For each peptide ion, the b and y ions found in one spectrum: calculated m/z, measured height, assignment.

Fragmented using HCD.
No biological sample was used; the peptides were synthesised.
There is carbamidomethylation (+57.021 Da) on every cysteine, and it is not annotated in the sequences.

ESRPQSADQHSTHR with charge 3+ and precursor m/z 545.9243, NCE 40
BEGIN PEAKS
(500.258 : 100) = y(4)
(175.119 : 72) = y(1)
(637.316 : 53) = y(5)
(413.226 : 33) = y(3)
(871.390 : 33) = b(8)
(319.162 : 23) = y(5) 2+
(312.178 : 20) = y(2)
(765.375 : 20) = y(6)
(519.739 : 18) = y(9) 2+
(632.295 : 17) = y(11) 2+
(880.402 : 16) = y(7)
END PEAKS

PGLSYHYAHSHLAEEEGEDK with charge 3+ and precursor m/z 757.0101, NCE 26
BEGIN PEAKS
(906.369 : 100) = y(8)
(262.140 : 77) = y(2)
(682.331 : 76) = b(12) 2+
(625.789 : 68) = b(11) 2+
(876.385 : 48) = y(15) 2+
(155.081 : 48) = b(2)
(1019.453 : 48) = y(9)
(1001.432 : 36) = y(17) 2+
(268.166 : 36) = b(3)
(807.855 : 35) = y(14) 2+
(957.916 : 33) = y(16) 2+
(717.849 : 33) = b(13) 2+
(147.113 : 32) = y(1)
(448.204 : 32) = y(4)
(726.323 : 31) = y(13) 2+
(835.332 : 28) = y(7)
(690.805 : 28) = y(12) 2+
(1004.445 : 28) = b(18) 2+
(622.276 : 28) = y(11) 2+
(578.759 : 27) = y(10) 2+
(655.320 : 27) = b(6)
(577.246 : 26) = y(5)
(1026.479 : 21) = b(9)
(1061.959 : 21) = b(19) 2+
(782.371 : 19) = b(14) 2+
(911.413 : 19) = b(16) 2+
(355.198 : 19) = b(4)
(1057.974 : 17) = y(18) 2+
(1086.485 : 17) = y(19) 2+
(518.261 : 10) = b(5)
(1113.511 : 10) = b(10)
(846.892 : 9) = b(15) 2+
(513.743 : 8) = b(9) 2+
(557.259 : 8) = b(10) 2+
(1156.512 : 8) = y(10)
(818.383 : 7) = b(7)
(889.420 : 7) = b(8)
END PEAKS

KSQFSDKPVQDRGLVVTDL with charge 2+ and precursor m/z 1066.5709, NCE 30
BEGIN PEAKS
(693.320 : 100) = b(6)
(1001.024 : 91) = b(18) 2+
(1311.727 : 85) = y(12)
(821.415 : 84) = b(7)
(892.986 : 60) = b(16) 2+
(843.452 : 53) = b(15) 2+
(1002.523 : 36) = y(18) 2+
(872.520 : 36) = y(8)
(943.510 : 24) = b(17) 2+
(1439.822 : 24) = y(13)
(793.918 : 19) = b(14) 2+
(491.261 : 18) = b(4)
(1260.622 : 14) = b(11)
(344.193 : 13) = b(3)
(578.293 : 13) = b(5)
(987.547 : 12) = y(9)
(1115.605 : 12) = y(10)
(959.007 : 9) = y(17) 2+
(1017.536 : 7) = b(9)
(247.129 : 7) = y(2)
(348.177 : 6) = y(3)
(216.134 : 6) = b(2)
(894.978 : 6) = y(16) 2+
(720.414 : 5) = y(13) 2+
(447.245 : 4) = y(4)
(1214.674 : 4) = y(11)
(1641.881 : 3) = y(15)
(1145.595 : 3) = b(10)
(918.468 : 3) = b(8)
(1554.849 : 3) = y(14)
(546.313 : 3) = y(5)
END PEAKS